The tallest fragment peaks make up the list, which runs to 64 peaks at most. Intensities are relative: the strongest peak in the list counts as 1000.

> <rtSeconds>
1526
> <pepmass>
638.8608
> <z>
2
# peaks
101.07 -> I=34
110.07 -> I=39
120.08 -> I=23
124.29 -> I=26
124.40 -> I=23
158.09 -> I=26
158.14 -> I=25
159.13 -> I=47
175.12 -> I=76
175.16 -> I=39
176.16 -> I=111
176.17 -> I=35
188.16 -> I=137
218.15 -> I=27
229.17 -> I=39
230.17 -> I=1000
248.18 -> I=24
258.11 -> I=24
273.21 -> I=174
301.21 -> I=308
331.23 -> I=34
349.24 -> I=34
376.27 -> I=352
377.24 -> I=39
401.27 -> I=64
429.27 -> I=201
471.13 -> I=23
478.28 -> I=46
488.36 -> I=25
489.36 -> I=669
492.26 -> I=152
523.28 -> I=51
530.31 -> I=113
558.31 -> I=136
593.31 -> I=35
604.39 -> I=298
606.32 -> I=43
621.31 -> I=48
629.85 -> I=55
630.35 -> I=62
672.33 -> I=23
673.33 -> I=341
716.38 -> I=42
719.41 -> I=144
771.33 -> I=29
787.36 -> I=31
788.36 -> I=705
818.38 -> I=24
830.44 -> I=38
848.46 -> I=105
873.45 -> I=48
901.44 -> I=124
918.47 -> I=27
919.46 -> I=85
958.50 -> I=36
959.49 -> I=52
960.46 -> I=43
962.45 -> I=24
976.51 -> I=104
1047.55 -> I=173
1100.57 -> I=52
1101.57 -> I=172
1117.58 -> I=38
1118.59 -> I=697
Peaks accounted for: 230.17 cleaved tag; 788.36 b5; 489.36 y2; 376.27 y1; 673.33 b4; 301.21 b1; 604.39 y3; 429.27 b2; 273.21 a1; 719.41 y4; 558.31 b3; 901.44 b6; 530.31 a3; 848.46 y5; 976.51 y6; 401.27 a2; 630.35 p-NH3++; 629.85 p-H2O++; 959.49 y6-NH3; 873.45 a6; 830.44 y5-H2O; 958.50 y6-H2O; 101.07 Imm-Q; 771.33 b5-NH3; 258.11 QE internal
Top hit: [+229.1629]-AQEDDLK[+229.1629] (prob. 0.99)
Modifications: a TMT 6/10/11-plex tag on the N-terminus and a TMT 6/10/11-plex tag on K7
Theoretical neutral mass: 1275.7076 Da
Precursor mass error: -0.5 ppm
Share of listed intensity explained: 66%
Bonds covered: 6 of 6
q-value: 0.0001
Protein match: Transmembrane protein 87A (TMEM87A, Q8NBN3)
Position in protein: 513-519

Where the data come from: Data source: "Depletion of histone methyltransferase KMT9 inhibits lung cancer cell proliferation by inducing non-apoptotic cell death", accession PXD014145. Organism(s): Homo sapiens. Protein cleavage by trypsin. Spectra were recorded on Q Exactive using HCD fragmentation.